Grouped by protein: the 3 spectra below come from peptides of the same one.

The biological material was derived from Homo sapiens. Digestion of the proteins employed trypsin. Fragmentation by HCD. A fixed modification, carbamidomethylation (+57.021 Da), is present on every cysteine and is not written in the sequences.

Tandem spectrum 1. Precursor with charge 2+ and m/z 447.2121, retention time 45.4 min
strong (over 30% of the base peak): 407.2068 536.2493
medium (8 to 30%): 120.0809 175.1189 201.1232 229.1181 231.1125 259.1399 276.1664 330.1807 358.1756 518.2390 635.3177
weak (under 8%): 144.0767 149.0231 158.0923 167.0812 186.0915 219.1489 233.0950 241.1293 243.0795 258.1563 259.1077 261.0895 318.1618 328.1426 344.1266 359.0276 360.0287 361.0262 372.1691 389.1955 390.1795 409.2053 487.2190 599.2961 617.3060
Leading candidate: (pyro)-QFVEMTR
Conf.: 99%
Peaks accounted for:
m/z 120.0809: imm F
m/z 158.0923: y1-NH3
m/z 175.1189: y1
m/z 201.1232: internal VE-CO
m/z 229.1181: internal VE
m/z 231.1125: a2
m/z 233.0950: internal MT
m/z 243.0795: internal EM-H2O
m/z 258.1563: y2-H2O
m/z 259.1077: b2
m/z 259.1399: y2-NH3
m/z 261.0895: internal EM
m/z 276.1664: y2
m/z 318.1618: y5²⁺
m/z 330.1807: a3
m/z 358.1756: b3
m/z 389.1955: y3-H2O
m/z 390.1795: y3-NH3
m/z 407.2068: y3
m/z 487.2190: b4
m/z 518.2390: y4-H2O
m/z 536.2493: y4
m/z 617.3060: y5-H2O
m/z 635.3177: y5

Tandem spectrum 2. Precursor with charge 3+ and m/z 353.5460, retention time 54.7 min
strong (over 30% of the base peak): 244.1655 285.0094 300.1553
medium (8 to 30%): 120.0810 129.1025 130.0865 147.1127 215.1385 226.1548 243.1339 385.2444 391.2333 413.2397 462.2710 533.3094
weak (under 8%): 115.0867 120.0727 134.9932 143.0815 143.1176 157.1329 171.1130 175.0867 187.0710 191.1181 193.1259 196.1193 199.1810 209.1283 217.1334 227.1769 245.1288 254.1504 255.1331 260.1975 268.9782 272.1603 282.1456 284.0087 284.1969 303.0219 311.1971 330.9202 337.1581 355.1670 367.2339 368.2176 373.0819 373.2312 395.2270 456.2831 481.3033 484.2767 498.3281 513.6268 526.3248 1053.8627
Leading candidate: IEGLLAAFPK
Conf.: 99%
Peaks accounted for:
m/z 115.0867: internal AA-CO
m/z 120.0810: imm F
m/z 129.1025: y1-H2O
m/z 130.0865: y1-NH3
m/z 143.0815: internal AA
m/z 143.1176: internal GL-CO
m/z 147.1127: y1
m/z 171.1130: internal GL
m/z 187.0710: internal EG
m/z 196.1193: y3²⁺
m/z 199.1810: internal LL-CO
m/z 215.1385: a2
m/z 217.1334: internal FP-CO
m/z 226.1548: y2-H2O
m/z 227.1769: internal LL
m/z 243.1339: b2
m/z 244.1655: y2
m/z 245.1288: internal FP
m/z 272.1603: a3
m/z 282.1456: b3-H2O
m/z 284.1969: internal GLL
m/z 300.1553: b3
m/z 385.2444: a4
m/z 391.2333: y3
m/z 395.2270: b4-H2O
m/z 413.2397: b4
m/z 462.2710: y4
m/z 498.3281: a5
m/z 526.3248: b5
m/z 533.3094: y5

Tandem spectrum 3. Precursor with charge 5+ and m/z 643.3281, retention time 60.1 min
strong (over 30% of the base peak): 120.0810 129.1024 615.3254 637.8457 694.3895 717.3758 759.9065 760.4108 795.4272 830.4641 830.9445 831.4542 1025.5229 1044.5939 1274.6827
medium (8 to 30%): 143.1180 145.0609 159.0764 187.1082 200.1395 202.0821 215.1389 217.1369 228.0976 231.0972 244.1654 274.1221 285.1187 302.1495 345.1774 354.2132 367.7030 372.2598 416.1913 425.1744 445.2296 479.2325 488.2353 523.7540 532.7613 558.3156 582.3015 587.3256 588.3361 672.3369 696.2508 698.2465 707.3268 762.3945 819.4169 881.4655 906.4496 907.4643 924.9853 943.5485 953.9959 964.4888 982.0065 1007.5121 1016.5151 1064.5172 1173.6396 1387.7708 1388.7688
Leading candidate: KAPGFGGFGSSAVSGGSTAAMITETIIETDKPK
Conf.: 99%
Peaks accounted for:
m/z 120.0810: imm F
m/z 129.1024: y1-H2O
m/z 145.0609: internal GS
m/z 159.0764: internal SA
m/z 187.1082: internal VS
m/z 200.1395: b2
m/z 202.0821: internal SGG
m/z 215.1389: internal IT
m/z 231.0972: internal TE
m/z 244.1654: y2
m/z 274.1221: internal AAM
m/z 302.1495: internal PGF
m/z 345.1774: internal TDK
m/z 354.2132: b4
m/z 372.2598: y3
m/z 416.1913: internal PGFGG
m/z 445.2296: internal ITET
m/z 488.2353: b11-H2O²⁺
m/z 523.7540: b12-H2O²⁺
m/z 532.7613: b12²⁺
m/z 582.3015: b13²⁺
m/z 587.3256: y10²⁺
m/z 588.3361: y5
m/z 615.3254: b7
m/z 637.8457: y11²⁺
m/z 694.3895: y12²⁺
m/z 717.3758: y6
m/z 759.9065: y13²⁺
m/z 760.4108: y13²⁺ 13C
m/z 762.3945: b8
m/z 795.4272: y14²⁺
m/z 819.4169: b9
m/z 830.4641: y7
m/z 830.9445: y15²⁺
m/z 881.4655: y16²⁺
m/z 906.4496: b10
m/z 924.9853: y17²⁺
m/z 943.5485: y8
m/z 982.0065: y19²⁺
m/z 1016.5151: y20-H2O²⁺
m/z 1025.5229: y20²⁺
m/z 1044.5939: y9
m/z 1064.5172: b12
m/z 1173.6396: y10
m/z 1274.6827: y11
m/z 1387.7708: y12
m/z 1388.7688: y12 13C

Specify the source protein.
Coatomer subunit delta (ARCN1, P48444).

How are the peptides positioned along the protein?
QFVEMTR (20-26), IEGLLAAFPK (29-38), KAPGFGGFGSSAVSGGSTAAMITETIIETDKPK (179-211).

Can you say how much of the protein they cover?
50 of 511 residues, which is 10%.